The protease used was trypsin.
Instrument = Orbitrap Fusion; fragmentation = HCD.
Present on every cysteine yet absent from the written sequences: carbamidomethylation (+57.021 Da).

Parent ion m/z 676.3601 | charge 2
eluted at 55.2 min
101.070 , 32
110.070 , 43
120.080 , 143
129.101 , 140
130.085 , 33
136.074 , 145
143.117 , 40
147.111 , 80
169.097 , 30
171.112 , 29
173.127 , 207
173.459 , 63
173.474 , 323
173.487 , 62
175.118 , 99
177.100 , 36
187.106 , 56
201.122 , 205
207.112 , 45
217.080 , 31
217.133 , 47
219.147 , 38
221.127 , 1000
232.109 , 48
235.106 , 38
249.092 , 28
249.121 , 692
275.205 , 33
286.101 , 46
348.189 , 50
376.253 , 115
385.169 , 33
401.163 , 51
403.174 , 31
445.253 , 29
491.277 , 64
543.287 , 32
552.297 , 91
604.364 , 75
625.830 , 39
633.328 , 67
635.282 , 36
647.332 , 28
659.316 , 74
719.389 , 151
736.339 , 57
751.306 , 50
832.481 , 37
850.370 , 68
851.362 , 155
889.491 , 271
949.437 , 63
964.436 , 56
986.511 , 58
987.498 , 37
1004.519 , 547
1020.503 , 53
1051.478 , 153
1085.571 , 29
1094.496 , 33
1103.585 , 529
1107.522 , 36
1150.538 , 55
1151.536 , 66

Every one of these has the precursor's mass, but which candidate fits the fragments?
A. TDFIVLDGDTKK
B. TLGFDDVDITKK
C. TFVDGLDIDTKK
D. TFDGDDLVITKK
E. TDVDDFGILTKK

Choice C (TFVDGLDIDTKK). Matches (b and y ions) = 6 for A, 5 for B, 14 for C, 7 for D and 5 for E.

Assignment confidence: 0.99
Fragment matches:
147.111  y1
275.205  y2
376.253  y3
491.277  y4
604.364  y5
719.389  y6
889.491  y8
445.253  y8++
1004.519  y9
1103.585  y10
552.297  y10++
625.830  y11++
249.121  b2
348.189  b3
129.101  y1-H2O
130.085  y1-NH3
986.511  y9-H2O
987.498  y9-NH3
1085.571  y10-H2O
543.287  y10-H2O++
221.127  a2
143.117  GL-CO internal
171.112  GL internal
217.080  DT internal
401.163  DGLD internal
120.080  F immonium